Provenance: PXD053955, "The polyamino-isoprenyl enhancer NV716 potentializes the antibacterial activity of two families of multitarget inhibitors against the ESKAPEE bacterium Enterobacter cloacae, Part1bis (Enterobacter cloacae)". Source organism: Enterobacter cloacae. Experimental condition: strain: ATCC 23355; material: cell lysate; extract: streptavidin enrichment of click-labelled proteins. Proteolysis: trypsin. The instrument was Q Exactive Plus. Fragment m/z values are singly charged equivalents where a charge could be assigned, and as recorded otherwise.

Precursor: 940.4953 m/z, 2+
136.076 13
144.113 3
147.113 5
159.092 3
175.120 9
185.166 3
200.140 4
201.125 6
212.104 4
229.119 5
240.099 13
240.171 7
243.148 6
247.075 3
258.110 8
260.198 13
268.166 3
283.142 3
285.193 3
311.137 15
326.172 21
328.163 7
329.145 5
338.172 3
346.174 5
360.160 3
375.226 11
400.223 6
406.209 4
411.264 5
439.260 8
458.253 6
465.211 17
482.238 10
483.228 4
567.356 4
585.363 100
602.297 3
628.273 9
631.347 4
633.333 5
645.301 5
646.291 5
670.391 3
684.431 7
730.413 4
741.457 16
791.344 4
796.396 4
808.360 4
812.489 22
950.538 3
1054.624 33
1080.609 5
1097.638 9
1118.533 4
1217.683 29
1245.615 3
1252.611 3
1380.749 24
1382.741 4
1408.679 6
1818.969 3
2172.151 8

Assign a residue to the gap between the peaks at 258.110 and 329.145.
The interval measures 71.035 and matches alanine (A), residue mass 71.037.

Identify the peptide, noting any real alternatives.
#1 EQAK(carb)YYLEAGVPIDIK | 90%

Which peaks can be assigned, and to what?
{"imm(Y)": 136.076, "y1": 147.113, "internal ID-28": 201.125, "internal ID": 229.119, "b2-18": 240.099, "internal AK(carb)": 243.148, "b2": 258.110, "y2": 260.198, "b3-18": 311.137, "internal PID": 326.172, "b3": 329.145, "y3": 375.226, "internal AK(carb)Y": 406.209, "internal PIDI": 439.260, "b4-18": 482.238, "y5-18": 567.356, "y5": 585.363, "b5-18": 645.301, "b5-17": 646.291, "y6": 684.431, "y7": 741.457, "b6-18": 808.360, "y8": 812.489, "y10": 1054.624, "y11": 1217.683, "y12": 1380.749}

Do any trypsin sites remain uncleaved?
Missed sites: 0.

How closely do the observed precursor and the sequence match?
m/z calculated: 940.4936. Resulting error: +1.8 ppm.